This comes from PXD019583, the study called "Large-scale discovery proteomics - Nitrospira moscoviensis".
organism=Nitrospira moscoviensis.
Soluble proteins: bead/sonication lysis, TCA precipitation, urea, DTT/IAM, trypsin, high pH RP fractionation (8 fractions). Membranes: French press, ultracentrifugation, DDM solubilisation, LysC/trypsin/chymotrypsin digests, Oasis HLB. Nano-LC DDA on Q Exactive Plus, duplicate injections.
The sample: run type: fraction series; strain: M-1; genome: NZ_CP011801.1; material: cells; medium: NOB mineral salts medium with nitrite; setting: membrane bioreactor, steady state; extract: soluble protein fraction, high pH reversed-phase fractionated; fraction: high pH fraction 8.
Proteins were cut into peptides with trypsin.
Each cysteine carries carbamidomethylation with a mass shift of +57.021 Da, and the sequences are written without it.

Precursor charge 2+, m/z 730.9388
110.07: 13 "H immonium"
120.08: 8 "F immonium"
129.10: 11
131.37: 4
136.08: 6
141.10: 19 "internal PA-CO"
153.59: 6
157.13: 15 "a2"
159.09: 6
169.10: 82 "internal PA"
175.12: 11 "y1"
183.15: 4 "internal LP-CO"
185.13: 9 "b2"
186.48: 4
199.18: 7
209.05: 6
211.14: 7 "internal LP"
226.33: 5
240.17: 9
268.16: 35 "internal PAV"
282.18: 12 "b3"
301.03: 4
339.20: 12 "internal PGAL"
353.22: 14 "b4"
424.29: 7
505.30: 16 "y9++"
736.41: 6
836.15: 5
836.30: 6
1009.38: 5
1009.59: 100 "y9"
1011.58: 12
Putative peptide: ALPAVPGALLHFVR
Conf.: probable, 90%
Elemental formula: C70H113N19O15; Mass error: -2.3 ppm; Intensity explained: 77%; Cleavages seen: 5 of 13; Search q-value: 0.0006; Protein match: Bifunctional deaminase-reductase domain protein (NITMOv2_0929, A0A0K2G8S9); Species: Nitrospira moscoviensis; Order not shown by the fragments: A1-L2, P6-V13